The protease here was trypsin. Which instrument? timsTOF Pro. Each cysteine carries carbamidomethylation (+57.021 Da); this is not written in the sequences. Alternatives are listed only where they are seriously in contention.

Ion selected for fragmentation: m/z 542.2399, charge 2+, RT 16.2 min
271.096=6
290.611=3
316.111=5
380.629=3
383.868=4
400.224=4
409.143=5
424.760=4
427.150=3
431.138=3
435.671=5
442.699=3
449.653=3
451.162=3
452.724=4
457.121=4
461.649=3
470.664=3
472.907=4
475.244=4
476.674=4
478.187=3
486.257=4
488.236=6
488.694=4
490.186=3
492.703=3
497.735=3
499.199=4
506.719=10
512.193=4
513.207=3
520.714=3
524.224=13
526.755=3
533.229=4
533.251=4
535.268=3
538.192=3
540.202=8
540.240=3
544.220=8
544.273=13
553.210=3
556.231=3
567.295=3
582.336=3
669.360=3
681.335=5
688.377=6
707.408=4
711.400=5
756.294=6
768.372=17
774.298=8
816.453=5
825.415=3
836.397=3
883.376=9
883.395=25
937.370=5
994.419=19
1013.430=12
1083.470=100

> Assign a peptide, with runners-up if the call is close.
AEDSHSFYK
Est. probability: 99%

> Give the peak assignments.
b3 at 316.111, y8++ at 506.719, p-H2O++ at 533.229, b5 at 540.202, y4 at 544.273, y5 at 681.335, b7-H2O at 756.294, y6 at 768.372, b7 at 774.298, y7 at 883.395, b8 at 937.370, y8-H2O at 994.419, p at 1083.470